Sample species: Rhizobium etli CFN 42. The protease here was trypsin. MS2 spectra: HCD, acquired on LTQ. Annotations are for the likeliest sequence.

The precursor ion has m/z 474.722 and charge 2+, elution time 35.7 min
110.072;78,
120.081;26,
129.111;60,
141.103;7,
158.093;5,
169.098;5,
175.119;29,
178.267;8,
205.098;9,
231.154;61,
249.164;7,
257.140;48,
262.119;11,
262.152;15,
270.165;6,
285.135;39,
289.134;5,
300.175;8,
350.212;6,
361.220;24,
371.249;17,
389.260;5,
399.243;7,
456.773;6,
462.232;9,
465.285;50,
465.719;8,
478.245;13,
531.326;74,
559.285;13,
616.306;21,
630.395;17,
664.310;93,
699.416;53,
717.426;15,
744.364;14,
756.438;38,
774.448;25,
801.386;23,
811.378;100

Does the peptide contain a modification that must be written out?
No, none.

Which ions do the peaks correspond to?
811.378,y7+
664.310,y6+
110.072,imm H
257.140,a2+
285.135,b2+
175.119,y1+
120.081,imm F
478.245,y4+
205.098,int FG
465.719,p-H2O++
158.093,y1-NH3+
289.134,y2-NH3+

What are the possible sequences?
HFGETAMR
Chance of being right: 99%
Lower-ranked matches: none

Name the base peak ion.
The ion y7+ gives the peak at m/z 811.378; it corresponds to the last 7 residues (FGETAMR), charge 1+.

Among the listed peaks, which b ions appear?
b2.

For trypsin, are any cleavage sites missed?
No missed cleavages.